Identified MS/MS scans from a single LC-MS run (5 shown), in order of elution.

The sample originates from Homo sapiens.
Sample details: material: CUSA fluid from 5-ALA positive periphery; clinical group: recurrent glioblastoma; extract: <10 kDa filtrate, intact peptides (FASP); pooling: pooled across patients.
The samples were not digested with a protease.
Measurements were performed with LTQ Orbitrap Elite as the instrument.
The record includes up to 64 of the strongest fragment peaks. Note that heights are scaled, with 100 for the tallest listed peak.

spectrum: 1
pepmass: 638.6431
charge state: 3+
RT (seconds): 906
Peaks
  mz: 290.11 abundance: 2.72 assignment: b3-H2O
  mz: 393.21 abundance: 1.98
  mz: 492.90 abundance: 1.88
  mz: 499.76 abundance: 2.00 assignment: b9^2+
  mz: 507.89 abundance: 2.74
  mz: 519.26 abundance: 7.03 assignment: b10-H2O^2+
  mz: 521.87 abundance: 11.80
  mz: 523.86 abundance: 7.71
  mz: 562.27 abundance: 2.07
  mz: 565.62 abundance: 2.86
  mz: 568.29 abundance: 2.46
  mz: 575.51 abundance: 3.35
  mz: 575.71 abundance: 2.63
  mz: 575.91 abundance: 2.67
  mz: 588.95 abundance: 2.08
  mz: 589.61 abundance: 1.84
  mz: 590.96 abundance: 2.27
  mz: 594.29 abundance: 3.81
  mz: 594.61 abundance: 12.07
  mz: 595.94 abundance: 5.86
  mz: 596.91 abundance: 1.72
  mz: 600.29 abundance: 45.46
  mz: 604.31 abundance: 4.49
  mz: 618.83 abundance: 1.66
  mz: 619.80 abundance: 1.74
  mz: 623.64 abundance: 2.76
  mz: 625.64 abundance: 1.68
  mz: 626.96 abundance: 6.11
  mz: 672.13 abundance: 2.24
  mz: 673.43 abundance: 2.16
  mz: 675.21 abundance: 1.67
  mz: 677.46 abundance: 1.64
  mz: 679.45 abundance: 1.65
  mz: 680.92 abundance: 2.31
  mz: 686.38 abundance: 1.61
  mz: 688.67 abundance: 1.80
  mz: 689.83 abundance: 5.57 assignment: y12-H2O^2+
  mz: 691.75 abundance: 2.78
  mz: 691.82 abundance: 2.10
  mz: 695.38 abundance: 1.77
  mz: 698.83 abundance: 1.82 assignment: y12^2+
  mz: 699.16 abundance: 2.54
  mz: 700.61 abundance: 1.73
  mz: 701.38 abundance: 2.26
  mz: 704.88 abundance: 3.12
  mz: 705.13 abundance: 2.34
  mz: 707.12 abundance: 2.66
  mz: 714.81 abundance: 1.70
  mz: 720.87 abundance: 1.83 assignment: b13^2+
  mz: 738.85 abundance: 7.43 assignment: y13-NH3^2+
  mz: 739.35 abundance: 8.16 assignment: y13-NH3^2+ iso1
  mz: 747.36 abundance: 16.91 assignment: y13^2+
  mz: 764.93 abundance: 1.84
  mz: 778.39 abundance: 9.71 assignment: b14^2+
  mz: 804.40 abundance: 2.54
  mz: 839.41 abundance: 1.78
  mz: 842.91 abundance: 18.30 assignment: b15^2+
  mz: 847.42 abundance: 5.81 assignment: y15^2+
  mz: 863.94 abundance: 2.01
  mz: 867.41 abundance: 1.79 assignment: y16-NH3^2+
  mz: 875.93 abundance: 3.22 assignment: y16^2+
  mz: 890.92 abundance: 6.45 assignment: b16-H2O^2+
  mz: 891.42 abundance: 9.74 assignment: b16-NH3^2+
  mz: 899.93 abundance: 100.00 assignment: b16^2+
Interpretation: YGSLPQKSHGRTQDENP (99%)
Mods: none

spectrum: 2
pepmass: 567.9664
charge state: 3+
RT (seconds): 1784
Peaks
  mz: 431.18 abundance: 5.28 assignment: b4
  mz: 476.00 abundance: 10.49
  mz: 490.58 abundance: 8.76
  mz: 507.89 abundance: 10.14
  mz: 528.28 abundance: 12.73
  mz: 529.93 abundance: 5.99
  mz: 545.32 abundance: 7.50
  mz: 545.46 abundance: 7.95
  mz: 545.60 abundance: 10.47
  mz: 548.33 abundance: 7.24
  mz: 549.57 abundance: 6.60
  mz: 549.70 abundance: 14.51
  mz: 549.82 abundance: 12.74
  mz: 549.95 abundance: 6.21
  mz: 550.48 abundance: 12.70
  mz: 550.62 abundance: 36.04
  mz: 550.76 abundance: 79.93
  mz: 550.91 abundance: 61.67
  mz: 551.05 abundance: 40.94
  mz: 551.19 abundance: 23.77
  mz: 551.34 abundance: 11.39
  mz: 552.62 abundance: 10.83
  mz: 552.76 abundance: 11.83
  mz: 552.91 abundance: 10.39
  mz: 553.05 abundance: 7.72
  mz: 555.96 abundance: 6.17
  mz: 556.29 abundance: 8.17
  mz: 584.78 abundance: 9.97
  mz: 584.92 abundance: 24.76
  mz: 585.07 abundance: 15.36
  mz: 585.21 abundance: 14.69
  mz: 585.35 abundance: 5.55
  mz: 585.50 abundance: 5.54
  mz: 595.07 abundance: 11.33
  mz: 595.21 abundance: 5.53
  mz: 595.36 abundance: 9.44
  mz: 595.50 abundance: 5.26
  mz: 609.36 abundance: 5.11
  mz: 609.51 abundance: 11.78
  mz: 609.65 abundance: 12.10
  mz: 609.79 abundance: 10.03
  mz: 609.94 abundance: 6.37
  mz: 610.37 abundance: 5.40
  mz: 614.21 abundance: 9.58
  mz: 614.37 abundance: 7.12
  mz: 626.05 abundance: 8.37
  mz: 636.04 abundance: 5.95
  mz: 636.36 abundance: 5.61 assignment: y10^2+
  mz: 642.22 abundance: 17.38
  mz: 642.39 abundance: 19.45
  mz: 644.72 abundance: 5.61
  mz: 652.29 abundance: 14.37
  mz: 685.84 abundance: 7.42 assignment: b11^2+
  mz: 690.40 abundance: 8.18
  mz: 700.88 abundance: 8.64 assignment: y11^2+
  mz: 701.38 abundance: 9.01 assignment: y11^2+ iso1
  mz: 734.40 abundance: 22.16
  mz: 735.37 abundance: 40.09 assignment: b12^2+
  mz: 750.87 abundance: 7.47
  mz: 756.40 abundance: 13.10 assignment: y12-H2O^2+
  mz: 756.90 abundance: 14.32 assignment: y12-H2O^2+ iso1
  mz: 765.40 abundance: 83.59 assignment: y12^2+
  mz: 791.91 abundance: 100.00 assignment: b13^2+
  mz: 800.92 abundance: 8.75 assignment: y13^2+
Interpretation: TAEEIQERRQEVLT (99%)
Mods: none

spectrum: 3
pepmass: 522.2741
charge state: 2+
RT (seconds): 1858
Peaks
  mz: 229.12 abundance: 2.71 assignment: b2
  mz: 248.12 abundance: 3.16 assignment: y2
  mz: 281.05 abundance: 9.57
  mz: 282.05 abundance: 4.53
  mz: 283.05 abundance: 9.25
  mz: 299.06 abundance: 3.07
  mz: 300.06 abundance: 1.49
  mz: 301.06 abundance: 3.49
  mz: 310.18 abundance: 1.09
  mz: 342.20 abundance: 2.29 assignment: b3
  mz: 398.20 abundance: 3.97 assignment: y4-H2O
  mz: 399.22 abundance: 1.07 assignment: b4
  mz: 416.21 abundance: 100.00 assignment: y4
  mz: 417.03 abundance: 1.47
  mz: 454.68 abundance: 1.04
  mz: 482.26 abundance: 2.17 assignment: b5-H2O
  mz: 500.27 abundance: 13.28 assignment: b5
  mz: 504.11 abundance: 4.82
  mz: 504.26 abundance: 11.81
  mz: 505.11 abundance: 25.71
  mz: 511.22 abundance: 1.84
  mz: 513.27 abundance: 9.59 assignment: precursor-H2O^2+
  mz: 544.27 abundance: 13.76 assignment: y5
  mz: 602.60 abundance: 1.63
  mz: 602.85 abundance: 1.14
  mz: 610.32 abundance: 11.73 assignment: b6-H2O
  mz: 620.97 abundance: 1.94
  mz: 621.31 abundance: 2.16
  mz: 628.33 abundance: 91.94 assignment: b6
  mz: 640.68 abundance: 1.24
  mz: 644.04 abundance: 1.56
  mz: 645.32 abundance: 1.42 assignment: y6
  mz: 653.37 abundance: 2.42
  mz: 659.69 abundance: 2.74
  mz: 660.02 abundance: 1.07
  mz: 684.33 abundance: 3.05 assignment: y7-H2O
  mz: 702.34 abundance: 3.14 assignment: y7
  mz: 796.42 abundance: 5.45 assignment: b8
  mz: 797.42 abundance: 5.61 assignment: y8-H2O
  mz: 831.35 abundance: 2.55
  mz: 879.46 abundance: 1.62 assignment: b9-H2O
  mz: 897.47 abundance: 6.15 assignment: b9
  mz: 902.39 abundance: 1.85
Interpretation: VELGTQPATQ (90%)
Mods: none

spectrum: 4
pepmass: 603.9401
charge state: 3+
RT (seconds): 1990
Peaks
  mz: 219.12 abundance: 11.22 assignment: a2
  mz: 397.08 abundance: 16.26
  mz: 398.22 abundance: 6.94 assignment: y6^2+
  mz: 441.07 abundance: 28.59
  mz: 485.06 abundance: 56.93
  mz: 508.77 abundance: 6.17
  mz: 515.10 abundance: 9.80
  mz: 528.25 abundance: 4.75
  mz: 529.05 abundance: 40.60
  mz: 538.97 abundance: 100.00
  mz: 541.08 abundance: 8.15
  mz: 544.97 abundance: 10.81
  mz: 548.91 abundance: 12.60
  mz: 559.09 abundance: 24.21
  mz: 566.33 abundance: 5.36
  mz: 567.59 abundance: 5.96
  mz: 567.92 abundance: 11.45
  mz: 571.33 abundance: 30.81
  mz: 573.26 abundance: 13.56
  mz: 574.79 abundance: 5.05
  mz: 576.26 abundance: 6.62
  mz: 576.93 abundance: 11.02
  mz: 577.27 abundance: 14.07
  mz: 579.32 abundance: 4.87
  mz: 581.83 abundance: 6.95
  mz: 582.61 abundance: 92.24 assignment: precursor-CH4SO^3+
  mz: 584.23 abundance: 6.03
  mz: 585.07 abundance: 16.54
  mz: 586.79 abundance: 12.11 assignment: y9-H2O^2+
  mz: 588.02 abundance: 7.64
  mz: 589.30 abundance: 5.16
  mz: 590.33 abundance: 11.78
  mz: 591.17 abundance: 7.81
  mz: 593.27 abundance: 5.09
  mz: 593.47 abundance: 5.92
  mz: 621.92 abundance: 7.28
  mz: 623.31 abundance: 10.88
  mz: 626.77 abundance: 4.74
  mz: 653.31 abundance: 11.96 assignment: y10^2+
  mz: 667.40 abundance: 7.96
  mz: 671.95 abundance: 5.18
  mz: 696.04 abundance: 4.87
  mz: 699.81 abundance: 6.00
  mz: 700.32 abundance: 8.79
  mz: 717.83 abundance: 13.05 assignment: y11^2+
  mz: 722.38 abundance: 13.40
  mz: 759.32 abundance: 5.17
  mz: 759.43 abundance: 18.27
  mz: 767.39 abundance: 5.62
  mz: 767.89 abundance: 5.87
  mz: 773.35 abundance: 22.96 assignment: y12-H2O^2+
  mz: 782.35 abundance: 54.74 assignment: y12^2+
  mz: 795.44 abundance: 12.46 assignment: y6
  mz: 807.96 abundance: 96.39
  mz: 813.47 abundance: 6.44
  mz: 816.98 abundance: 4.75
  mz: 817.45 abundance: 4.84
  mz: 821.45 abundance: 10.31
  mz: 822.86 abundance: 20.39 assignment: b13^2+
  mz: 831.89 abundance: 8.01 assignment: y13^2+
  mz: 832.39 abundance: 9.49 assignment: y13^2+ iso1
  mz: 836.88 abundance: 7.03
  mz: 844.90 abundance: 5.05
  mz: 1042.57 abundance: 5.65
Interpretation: M[+15.9949]VEEDEHEPKFEKF (90%)
Mods: oxidation on M1

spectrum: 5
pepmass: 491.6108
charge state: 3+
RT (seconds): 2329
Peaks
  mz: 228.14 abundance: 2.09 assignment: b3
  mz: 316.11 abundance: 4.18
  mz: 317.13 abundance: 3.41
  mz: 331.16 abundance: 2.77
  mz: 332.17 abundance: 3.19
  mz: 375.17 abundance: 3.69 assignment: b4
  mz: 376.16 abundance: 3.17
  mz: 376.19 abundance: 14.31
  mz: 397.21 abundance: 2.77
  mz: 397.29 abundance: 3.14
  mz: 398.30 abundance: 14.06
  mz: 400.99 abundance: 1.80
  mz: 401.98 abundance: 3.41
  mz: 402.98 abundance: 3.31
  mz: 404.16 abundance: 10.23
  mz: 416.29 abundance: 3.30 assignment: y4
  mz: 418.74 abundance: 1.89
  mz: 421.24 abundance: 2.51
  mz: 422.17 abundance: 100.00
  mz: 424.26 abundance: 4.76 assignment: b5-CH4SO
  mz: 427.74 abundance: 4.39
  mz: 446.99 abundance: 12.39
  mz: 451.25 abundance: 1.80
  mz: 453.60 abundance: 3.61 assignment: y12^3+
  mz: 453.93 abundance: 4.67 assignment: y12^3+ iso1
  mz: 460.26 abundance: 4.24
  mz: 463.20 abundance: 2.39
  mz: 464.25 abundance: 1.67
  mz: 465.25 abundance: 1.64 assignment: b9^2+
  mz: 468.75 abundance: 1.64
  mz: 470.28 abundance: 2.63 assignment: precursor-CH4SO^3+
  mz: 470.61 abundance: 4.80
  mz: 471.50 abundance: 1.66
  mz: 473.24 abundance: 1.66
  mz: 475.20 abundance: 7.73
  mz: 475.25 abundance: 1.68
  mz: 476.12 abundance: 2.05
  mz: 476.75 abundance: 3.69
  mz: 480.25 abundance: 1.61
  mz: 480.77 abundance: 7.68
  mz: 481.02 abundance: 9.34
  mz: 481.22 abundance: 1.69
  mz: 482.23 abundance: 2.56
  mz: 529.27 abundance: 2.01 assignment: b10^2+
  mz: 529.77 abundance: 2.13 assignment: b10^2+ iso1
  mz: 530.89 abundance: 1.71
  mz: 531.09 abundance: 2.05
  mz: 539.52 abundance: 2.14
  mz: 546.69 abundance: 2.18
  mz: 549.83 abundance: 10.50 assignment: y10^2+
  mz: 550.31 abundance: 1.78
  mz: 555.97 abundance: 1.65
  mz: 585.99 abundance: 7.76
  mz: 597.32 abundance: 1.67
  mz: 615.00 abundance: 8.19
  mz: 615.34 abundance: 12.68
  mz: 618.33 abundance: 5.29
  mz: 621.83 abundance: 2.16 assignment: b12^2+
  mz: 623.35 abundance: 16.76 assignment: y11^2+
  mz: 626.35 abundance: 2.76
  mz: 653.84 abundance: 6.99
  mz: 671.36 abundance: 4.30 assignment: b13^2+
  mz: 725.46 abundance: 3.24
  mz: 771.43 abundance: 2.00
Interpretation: GGIM[+15.9949]LPEKSQGKVL (90%)
Mods: oxidation on M4